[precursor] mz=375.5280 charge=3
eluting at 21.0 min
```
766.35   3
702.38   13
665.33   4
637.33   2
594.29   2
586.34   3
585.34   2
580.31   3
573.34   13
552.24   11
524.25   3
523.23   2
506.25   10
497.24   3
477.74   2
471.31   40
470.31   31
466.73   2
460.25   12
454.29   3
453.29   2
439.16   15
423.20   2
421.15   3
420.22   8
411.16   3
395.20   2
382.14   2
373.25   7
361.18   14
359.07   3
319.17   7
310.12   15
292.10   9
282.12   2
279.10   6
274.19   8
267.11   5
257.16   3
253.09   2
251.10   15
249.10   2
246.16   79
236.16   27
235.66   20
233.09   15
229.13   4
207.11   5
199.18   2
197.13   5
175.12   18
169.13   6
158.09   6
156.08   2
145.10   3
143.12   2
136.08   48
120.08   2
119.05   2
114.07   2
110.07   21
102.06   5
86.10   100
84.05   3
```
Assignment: LGDHEIVDAR
ID confidence: 0.99
Mods: none | Calculated monoisotopic mass: 1123.5622 Da | Error: -0.0 ppm | Intensity explained: 56% | Bonds covered: 9 of 9 | Source protein: 3-mercaptopyruvate sulfurtransferase (Pden_0631, A1AZP9) | Location: 169-178 | Taxon: Paracoccus denitrificans | Observed mass: 1123.562 Da
What each peak is: 84.05 imm E-18, 86.10 imm L/I, 102.06 imm E, 110.07 imm H, 143.12 a2, 158.09 y1-17, 175.12 y1, 229.13 y2-17, 246.16 y2, 249.10 int. HE-18, 253.09 int. DH, 267.11 int. HE, 310.12 int. GDH, 361.18 y3, 382.14 int. DHE, 395.20 a4, 420.22 y7^2, 423.20 b4, 439.16 int. GDHE, 460.25 y4, 466.73 b9-18^2, 477.74 y8^2, 497.24 y9-18^2, 506.25 y9^2, 524.25 a5, 552.24 b5, 573.34 y5, 665.33 b6, 702.38 y6

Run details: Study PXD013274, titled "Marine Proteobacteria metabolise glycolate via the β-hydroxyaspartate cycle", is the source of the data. The material is from Paracoccus denitrificans PD1222. Conditions of this sample: strain: PD1222; material: cells; time: mid-exponential phase; extract: SDS lysate, tryptic peptides (SP3). Proteins were digested with trypsin. Note that the instrument was Q Exactive.